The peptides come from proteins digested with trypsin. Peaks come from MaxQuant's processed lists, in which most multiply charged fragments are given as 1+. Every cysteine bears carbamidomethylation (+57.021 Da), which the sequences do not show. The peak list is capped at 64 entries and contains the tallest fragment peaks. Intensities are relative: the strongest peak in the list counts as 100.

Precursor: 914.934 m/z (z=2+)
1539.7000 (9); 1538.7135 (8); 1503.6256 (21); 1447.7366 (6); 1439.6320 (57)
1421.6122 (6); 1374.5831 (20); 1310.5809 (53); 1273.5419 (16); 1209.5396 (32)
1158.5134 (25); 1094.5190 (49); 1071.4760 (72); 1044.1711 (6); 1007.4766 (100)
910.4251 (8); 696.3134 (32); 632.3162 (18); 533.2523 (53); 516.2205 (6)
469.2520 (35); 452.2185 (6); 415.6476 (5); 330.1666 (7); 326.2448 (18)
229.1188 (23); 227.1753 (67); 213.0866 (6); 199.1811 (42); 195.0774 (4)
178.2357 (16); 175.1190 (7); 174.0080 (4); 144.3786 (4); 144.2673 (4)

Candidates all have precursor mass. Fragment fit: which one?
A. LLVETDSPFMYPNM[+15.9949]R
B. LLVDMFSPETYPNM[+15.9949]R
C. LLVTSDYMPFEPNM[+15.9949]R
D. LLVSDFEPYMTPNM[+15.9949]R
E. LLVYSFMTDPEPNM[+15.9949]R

A
b and y ions that find a matching peak: 10 for A, 6 for B, 5 for C, 5 for D and 5 for E.

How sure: very high
Assigned peaks: 175.12 y1; 533.25 y4; 696.31 y5; 1071.48 y8; 1158.51 y9; 1273.54 y10; 1374.58 y11; 1503.63 y12; 227.18 b2; 326.24 b3; 469.25 y4-CH4SO; 516.22 y4-NH3; 632.32 y5-CH4SO; 910.43 y7-CH4SO; 1007.48 y8-CH4SO; 1209.54 y10-CH4SO; 1310.58 y11-CH4SO; 1439.63 y12-CH4SO; 199.18 a2; 229.12 int(VE); 330.17 int(VET)